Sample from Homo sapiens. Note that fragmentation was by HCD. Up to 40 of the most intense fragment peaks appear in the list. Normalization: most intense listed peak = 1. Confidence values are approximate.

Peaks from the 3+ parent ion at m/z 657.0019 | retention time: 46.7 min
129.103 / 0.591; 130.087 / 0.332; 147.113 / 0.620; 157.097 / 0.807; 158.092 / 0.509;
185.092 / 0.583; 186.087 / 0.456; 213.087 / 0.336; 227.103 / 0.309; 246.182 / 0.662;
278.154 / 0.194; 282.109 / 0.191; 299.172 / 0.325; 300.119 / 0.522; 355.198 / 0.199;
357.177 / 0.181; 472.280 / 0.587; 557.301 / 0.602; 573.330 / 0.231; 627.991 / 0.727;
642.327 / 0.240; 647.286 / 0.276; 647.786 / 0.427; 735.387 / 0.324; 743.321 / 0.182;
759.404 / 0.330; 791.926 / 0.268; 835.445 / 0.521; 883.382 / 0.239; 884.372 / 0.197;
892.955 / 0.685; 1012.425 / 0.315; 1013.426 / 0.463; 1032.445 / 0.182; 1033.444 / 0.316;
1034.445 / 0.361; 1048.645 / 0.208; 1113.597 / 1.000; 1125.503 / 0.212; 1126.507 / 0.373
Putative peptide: SPDSLENIPEKWTPEVK - 0.99
Calculated mass: 1967.9840 Da; Error: -0.1 ppm; Intensity explained: 69%; Bonds covered: 12 of 16
Ion assignments: 1113.597 = y9, 157.097 = a2, 627.991 = y16^3, 892.955 = y15^2, 246.182 = y2, 147.113 = y1, 557.301 = y9^2, 129.103 = y1-H2O, 472.280 = y4, 185.092 = b2, 300.119 = b3, 835.445 = y14^2, 213.087 = internal PD, 130.087 = y1-NH3, 759.404 = y6, 735.387 = y12^2, 227.103 = internal PE, 791.926 = y13^2, 642.327 = internal PEKWT, 573.330 = y5, 355.198 = internal PEK, 282.109 = b3-H2O, 743.321 = b7, 357.177 = internal LEN